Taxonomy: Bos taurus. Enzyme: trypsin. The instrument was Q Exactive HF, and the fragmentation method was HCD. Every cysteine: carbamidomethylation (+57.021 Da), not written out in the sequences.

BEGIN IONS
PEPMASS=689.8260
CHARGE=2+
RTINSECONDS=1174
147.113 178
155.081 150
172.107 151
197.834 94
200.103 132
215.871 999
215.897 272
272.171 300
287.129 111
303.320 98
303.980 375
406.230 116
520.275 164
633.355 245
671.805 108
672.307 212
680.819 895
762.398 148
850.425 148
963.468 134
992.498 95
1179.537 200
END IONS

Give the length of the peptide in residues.
13 residues long.

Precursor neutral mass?
Taking the proton mass 1.00728 off the m/z and then multiplying by 2 gives 1377.637 Da.

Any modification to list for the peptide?
No, there is none to report.

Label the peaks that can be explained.
147.113 is y1, 172.107 is a2, 200.103 is b2, 406.230 is y4, 520.275 is y5, 633.355 is y6, 680.819 is precursor-H2O++, 762.398 is y7, 963.468 is y9, 1179.537 is y11

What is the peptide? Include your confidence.
QATDNSEINSATK (confidence 99%)

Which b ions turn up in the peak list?
b2.